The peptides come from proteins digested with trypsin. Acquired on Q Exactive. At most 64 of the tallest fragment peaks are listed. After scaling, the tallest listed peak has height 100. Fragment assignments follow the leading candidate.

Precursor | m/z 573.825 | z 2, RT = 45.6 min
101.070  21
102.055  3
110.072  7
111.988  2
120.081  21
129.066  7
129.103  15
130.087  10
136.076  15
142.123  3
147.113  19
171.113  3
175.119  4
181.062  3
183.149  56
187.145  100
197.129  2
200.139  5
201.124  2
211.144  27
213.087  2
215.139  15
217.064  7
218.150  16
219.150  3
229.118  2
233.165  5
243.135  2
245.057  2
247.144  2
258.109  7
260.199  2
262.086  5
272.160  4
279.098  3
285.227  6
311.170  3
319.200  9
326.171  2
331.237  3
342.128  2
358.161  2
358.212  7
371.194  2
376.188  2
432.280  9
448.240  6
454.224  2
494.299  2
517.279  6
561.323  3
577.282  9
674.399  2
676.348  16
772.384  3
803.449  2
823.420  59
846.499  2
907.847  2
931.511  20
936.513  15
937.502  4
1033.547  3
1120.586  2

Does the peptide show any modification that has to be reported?
No modification to report.

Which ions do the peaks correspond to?
147.113 (y1 +K), 218.150 (y2 +A), 319.200 (y3 +T), 448.240 (y4 +E), 577.282 (y5 +E), 676.348 (y6 +V), 823.420 (y7 +F), 936.513 (y8 +I), 1033.547 (y9 +P), 517.279 (y9++), 211.144 (b2 +IP), 129.103 (y1-H2O), 130.087 (y1-NH3), 200.139 (y2-H2O), 201.124 (y2-NH3), 183.149 (a2), 219.150 (internal FV-CO), 229.118 (internal VE), 247.144 (internal FV), 358.161 (internal VEE), 358.212 (internal PIF), 376.188 (internal FVE), 102.055 (E immonium), 120.081 (F immonium)

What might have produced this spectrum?
IPIFVEETAK
Confidence in the match: 0.99
Probably mixed in: TLGAEIETLAK (2+), giving 215.139 (b2), 272.160 (b3), 432.280 (y4), 561.323 (y5), 803.449 (y7), 931.511 (y9)